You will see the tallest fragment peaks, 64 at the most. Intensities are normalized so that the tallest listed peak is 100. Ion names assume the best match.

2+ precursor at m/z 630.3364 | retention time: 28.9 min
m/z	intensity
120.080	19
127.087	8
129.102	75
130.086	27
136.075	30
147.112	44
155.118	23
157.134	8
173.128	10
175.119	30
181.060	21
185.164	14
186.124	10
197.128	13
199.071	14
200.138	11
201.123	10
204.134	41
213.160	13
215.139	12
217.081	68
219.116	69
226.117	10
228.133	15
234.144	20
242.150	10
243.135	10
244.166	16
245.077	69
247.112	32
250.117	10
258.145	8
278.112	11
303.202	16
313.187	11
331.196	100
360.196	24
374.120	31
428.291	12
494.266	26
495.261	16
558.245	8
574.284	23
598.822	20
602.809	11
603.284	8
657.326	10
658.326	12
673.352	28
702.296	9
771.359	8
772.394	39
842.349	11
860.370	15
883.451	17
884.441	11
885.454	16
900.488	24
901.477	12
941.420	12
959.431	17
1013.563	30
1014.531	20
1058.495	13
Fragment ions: {"y1 +K": 147.112, "y2 +P": 244.166, "y5 +SEN": 574.284, "y6 +V": 673.352, "y8 +QV": 900.488, "y9 +I": 1013.563, "b2 +M(ox)V": 247.112, "b3 +I": 360.196, "y1-H2O": 129.102, "y1-NH3": 130.086, "y8-NH3": 883.451, "a2": 219.116}
Sequence: M(ox)VIQVVSENPK (high)
Elemental formula: C54H94N14O18S | Monoisotopic mass: 1258.6591 Da | Bond coverage: 6 of 10 | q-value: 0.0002 | Source protein: Glutamyl-tRNA(Gln) amidotransferase subunit B, chloroplastic/mitochondrial (GATB, Q9FV81) | Protein positions: 495-505 | Species: Arabidopsis thaliana | Measured neutral mass: 1258.658 Da

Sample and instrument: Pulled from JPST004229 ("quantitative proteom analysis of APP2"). This one is from Arabidopsis thaliana. Digested with trypsin. MS instrument: Orbitrap Exploris 480 | fragmentation: HCD.